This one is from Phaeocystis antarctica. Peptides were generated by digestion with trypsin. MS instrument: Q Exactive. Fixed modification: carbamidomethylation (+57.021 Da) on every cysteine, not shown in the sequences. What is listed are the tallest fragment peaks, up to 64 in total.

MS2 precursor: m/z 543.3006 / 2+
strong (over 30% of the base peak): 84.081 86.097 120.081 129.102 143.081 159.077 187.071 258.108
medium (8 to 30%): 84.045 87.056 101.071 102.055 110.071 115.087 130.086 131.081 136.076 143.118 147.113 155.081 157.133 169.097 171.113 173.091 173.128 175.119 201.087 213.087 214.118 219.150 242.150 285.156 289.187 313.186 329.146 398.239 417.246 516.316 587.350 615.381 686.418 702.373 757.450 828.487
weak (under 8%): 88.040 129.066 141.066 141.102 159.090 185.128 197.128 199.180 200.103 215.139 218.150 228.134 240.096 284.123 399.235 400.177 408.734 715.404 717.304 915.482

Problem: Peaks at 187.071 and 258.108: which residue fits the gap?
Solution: The observed gap, 71.037, agrees with the residue mass of alanine (A), 71.037.

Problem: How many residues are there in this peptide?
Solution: Length: 12 residues.

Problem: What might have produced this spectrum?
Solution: DAAAAAVVQAAK
How sure: 99%

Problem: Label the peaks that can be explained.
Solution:
ion	m/z
Q-NH3 immonium	84.045
K-NH3 immonium	84.081
a1	88.040
Q immonium	101.071
y1-H2O	129.102
y1-NH3	130.086
y1	147.113
a2	159.077
b2	187.071
int. AAA	214.118
y2	218.150
b3-H2O	240.096
int. AAV	242.150
b3	258.108
int. AAAA	285.156
y3	289.187
int. AAAV	313.186
b4	329.146
int. AVVQ	398.239
y4-H2O	399.235
y4	417.246
y5	516.316
y6	615.381
y7	686.418
y8	757.450
y9	828.487

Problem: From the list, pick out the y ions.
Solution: y1, y2, y3, y4, y5, y6, y7, y8 and y9.

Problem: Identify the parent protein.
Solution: Myosin motor domain-containing protein (PANT1444_LOCUS8416, A0A7S0HLT6), residues 895 to 906.

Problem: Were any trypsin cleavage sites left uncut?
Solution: There are none.